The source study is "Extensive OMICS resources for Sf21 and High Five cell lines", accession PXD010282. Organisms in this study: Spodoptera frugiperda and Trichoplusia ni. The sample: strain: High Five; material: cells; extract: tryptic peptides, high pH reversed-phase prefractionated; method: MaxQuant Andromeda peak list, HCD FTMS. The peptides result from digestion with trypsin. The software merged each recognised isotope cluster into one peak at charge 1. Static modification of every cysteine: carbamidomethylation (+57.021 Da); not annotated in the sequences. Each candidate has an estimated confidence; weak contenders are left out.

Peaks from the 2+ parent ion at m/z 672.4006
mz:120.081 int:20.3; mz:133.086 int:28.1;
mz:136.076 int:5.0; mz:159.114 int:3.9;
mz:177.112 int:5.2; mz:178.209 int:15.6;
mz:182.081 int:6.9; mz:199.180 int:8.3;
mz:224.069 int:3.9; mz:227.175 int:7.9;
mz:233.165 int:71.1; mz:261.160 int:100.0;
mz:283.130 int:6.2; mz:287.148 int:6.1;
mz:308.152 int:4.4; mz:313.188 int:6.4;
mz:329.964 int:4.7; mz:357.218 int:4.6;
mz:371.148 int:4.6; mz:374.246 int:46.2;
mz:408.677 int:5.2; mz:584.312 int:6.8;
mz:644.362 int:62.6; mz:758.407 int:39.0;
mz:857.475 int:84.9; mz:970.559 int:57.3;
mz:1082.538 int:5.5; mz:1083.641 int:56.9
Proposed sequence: LFLIVNPTAEVK
P(correct): 0.90
Runners-up: none
PTMs: none | Chemical formula: C64H106N14O17 | Calculated monoisotopic mass: 1342.7860 Da | Precursor error: +0.5 ppm | Intensity explained: 83% | Cleavages seen: 5 of 11 | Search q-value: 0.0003 | Species: Trichoplusia ni | Neutral mass: 1342.787 Da | Residues whose order the peaks leave open: L1-F2, P7-K12
Ion assignments: 644.36 is y6+; 758.41 is y7+; 857.48 is y8+; 970.56 is y9+; 1083.64 is y10+; 261.16 is b2+; 374.25 is b3+; 357.22 is y3-H2O+; 233.17 is a2+; 199.18 is internal LI-CO; 227.18 is internal LI; 120.08 is imm F